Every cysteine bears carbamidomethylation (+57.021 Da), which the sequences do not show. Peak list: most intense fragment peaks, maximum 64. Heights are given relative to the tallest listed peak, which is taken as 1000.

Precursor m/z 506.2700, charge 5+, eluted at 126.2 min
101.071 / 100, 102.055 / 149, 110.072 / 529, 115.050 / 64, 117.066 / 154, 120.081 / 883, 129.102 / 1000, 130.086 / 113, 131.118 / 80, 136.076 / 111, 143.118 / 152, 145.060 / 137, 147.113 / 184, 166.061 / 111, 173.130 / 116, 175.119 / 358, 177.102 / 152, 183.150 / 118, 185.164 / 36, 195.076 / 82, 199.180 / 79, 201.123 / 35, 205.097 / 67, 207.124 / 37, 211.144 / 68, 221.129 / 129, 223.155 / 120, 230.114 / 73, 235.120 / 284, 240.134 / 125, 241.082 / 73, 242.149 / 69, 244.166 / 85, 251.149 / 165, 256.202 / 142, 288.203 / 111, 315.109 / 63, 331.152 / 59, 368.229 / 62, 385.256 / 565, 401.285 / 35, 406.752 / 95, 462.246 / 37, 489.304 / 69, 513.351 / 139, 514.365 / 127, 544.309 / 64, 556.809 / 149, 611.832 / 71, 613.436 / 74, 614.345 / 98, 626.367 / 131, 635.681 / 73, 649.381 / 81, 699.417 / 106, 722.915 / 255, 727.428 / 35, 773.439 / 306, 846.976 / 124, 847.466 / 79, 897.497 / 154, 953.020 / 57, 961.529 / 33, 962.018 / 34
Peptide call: GSNPHLQTFTFTRVELGEKPLR
Reliability: very likely, 90%
Modified residues: none; Molecular formula: C113H179N33O33; Bond coverage: 13 of 21; Protein: Extended synaptotagmin-1 (ESYT1, Q9BSJ8); Protein positions: 171-192; Measured neutral mass: 2526.314 Da; Residues the ladder does not order: G1-S2, N3-L6, T12-E15, G17-E18
Explained peaks: 101.071 imm Q, 102.055 imm E, 110.072 imm H, 117.066 a2, 120.081 imm F, 145.060 b2, 175.119 y1, 183.150 internal PL-CO, 207.124 internal PH-CO, 211.144 internal PL, 223.155 internal HL-CO, 230.114 internal QT, 235.120 internal PH, 242.149 internal LQ, 251.149 internal HL, 288.203 y2, 368.229 y3-NH3, 385.256 y3, 406.752 y7^2, 462.246 internal NPHL, 513.351 y4, 649.381 y11^2, 699.417 y6, 722.915 y12^2, 773.439 y13^2, 846.976 y14^2, 897.497 y15^2, 953.020 y16-NH3^2, 961.529 y16^2

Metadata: Source species: Homo sapiens. Sample details: material: peripheral blood mononuclear cells; treatment: untreated control; extract: cytoplasmic proteins; method: LC-MS/MS, Q Exactive. Protein digestion was performed with trypsin. Fragmentation mode: HCD.